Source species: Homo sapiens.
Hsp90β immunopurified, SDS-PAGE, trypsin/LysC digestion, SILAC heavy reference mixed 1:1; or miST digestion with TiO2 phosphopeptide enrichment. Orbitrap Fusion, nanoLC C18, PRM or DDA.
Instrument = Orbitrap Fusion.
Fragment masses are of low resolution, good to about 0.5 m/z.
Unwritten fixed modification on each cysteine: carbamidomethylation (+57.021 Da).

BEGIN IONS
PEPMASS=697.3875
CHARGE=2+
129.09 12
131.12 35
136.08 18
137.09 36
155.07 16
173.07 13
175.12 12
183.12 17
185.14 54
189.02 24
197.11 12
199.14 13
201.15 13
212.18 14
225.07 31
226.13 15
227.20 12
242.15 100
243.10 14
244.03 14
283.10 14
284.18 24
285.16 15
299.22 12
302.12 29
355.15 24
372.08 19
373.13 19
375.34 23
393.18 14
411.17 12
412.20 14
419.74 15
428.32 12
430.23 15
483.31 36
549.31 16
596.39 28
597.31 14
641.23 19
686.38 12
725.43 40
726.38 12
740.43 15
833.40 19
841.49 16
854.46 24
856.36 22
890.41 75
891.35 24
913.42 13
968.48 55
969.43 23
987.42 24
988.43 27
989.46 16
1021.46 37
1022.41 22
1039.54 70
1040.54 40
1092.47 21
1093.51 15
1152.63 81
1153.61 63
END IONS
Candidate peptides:
1) LQLANEEIAQVR[Label:13C(6)15N(4)] (prob. 0.99)
Modified residues: a heavy SILAC label on R12; Explained intensity: 47%; Bonds covered: 10 of 11; Measured neutral mass: 1392.760 Da; Order not shown by the fragments: L1-Q2
Fragment assignments: y1 = 185.14 | b2-NH3 = 225.07 | b2 = 242.15 | y2 = 284.18 | b3 = 355.15 | y3 = 412.20 | y4 = 483.31 | y5 = 596.39 | y5 isotope = 597.31 | y6 = 725.43 | y6 isotope = 726.38 | y7 = 854.46 | y8 = 968.48 | y8 isotope = 969.43 | y9 = 1039.54 | y9 isotope = 1040.54 | b10-H2O = 1092.47 | y10 = 1152.63 | y10 isotope = 1153.61